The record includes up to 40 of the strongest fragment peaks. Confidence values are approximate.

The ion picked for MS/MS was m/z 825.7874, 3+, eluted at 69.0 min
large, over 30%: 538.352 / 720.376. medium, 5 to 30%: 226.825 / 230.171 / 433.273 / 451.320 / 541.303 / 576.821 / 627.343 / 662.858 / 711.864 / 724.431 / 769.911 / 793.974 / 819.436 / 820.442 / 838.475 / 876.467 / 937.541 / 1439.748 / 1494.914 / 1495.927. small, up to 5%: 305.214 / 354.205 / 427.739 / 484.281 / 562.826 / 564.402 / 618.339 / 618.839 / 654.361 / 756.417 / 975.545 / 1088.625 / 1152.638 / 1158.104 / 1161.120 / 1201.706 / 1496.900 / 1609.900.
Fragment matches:
451.320,y1 +K[TMTpro]
538.352,y2 +S
724.431,y3 +W
838.475,y4 +N
937.541,y5 +V
427.739,b4 2+
484.281,b5 2+ +I
541.303,b6 2+ +N
1152.638,b7 +A
576.821,b7 2+
627.343,b8 2+ +T
662.858,b9 2+ +A
1439.748,b10 +D
720.376,b10 2+
769.911,b11 2+ +V
876.467,b13 2+ +VN
354.205,y3-NH3 2+
618.339,b8-H2O 2+
711.864,b10-NH3 2+
305.214,cleaved tag
618.839,b8-H2O 2+ isotope
Putative peptide: [TMTpro]-RTEYINATADVVNWSK[TMTpro]
Chance of being right: 0.99
Mods: a TMTpro tag on the N-terminus and a TMTpro tag on K16
Formula: C98[13C]14H177N25[15N]4O33
Calculated mass: 2474.3415 Da
Precursor mass error: -0.4 ppm
Matched intensity: 74%
Bond coverage: 12 of 15
Taxon: Bdellovibrio bacteriovorus
Order not fixed by the main ion series: R1-Y4

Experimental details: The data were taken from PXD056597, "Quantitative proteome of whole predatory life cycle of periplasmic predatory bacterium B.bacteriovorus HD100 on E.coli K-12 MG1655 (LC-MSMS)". The origin of the sample is Bdellovibrio bacteriovorus HD100. Conditions of this sample: strain: HD100 and K-12 MG1655; material: cell pellet; genotype: wild type; medium: Ca/HEPES buffer. Digestion: trypsin. The measurements were made on Orbitrap Fusion Lumos.